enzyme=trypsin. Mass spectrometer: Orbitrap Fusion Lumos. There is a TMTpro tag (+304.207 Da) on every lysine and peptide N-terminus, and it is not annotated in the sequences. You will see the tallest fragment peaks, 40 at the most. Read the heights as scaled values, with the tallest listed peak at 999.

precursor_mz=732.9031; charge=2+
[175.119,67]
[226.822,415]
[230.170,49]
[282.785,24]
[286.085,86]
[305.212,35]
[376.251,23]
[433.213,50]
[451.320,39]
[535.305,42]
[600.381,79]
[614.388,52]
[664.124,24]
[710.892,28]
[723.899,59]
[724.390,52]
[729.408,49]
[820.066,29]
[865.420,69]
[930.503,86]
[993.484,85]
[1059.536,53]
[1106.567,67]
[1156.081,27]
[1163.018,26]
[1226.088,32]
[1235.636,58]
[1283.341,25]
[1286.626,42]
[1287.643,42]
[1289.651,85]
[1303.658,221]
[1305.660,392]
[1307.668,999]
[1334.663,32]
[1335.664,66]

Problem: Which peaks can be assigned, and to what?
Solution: 175.119 y(1)+ +R | 600.381 y(5)+ | 930.503 y(8)+ +SNE | 1059.536 y(9)+ +Q(+0.98) | 535.305 b(2)+ +TQ(+0.98) | 865.420 b(5)+ +SNE | 993.484 b(6)+ +Q | 1106.567 b(7)+ +L | 723.899 precursor-H2O++ | 724.390 precursor-NH3++ | 305.212 whole tag

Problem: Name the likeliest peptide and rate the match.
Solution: TQ(+0.98)SNEQLLAR (99%)

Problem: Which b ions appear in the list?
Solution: b2, b5, b6 and b7.

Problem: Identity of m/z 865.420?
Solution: m/z 865.420 corresponds to b(5)+, i.e. the first 5 residues (TQSNE), charge 1+.